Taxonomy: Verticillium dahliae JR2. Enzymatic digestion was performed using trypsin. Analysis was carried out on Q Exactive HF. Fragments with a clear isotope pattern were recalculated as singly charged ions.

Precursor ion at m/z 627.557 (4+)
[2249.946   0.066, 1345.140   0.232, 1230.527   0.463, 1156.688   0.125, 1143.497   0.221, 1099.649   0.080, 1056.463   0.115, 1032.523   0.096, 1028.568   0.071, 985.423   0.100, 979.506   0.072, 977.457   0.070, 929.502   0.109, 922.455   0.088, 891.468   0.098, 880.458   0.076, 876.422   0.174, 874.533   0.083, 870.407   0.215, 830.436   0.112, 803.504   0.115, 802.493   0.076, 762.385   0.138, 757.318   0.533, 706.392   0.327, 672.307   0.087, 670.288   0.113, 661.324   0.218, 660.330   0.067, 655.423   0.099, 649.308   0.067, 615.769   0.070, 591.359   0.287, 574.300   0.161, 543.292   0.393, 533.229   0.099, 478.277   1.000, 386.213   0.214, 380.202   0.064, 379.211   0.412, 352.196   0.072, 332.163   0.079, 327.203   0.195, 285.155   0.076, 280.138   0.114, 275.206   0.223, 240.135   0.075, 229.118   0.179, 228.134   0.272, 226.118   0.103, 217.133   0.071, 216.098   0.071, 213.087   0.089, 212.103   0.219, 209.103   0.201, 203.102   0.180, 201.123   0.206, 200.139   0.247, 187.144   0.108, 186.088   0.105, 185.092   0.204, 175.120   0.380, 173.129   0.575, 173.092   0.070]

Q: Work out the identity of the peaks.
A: y1+ +R = 175.120; y4+ +NED = 533.229; y5+ +H = 670.288; y6+ +S = 757.318; y7+ +I = 870.407; y8+ +D = 985.423; y9+ +A = 1056.463; y10+ +S = 1143.497; y11+ +S = 1230.527; y11++ = 615.769; y12++ +L = 672.307; b2+ +HA = 209.103; b3+ +A = 280.138; b4+ +V = 379.211; b5+ +V = 478.277; b6+ +L = 591.359; b7+ +D = 706.392; b9+ +GQ = 891.468; b12-NH3++ = 574.300; internal AT = 173.092; internal LS-CO = 173.129; internal TT-H2O = 185.092; internal GQ = 186.088; internal LS = 201.123; internal TT = 203.102; internal LD = 229.118

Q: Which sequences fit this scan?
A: HAAVVLDGQATTLSSADISHNEDR (0.99)